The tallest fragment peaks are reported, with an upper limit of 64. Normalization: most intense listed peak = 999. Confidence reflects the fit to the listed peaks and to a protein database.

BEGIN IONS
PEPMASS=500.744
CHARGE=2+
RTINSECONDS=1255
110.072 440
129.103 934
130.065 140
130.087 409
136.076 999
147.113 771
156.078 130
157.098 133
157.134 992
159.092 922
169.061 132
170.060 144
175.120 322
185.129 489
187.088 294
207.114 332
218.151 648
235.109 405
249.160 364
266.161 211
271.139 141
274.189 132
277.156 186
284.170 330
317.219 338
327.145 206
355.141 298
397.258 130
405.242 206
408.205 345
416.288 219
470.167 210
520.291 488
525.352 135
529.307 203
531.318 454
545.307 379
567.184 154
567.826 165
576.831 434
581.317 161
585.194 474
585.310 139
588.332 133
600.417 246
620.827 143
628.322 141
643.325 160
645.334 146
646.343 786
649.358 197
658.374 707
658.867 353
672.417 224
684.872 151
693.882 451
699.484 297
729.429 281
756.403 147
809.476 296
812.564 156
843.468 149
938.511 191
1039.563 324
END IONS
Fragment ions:
147.113 → y1 +K
218.151 → y2 +A
317.219 → y3 +V
416.288 → y4 +V
531.318 → y5 +D
266.161 → y5(2+)
646.343 → y6 +D
169.061 → b2 +(pyro)-EG
355.141 → b3 +W
470.167 → b4 +D
585.194 → b5 +D
129.103 → y1-18
130.087 → y1-17
408.205 → y7-17(2+)
567.184 → b5-18
327.145 → a3
159.092 → imm(W)
Matches:
* (pyro)-EGWDDVVAK	moderate, 75%
* other	very low, 25%
Neutral mass: 999.473 Da

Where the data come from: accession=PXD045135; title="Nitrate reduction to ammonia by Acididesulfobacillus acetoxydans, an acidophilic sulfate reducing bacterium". Species: Acididesulfobacillus acetoxydans. The sample: strain: DSM 29876; material: cells; medium: anoxic basal medium with glycerol and yeast extract; time: mid-exponential phase; treatment: nitrate as electron acceptor (20 mM nitrate). The protease used was trypsin. Measured on Orbitrap Exploris 480 (HCD).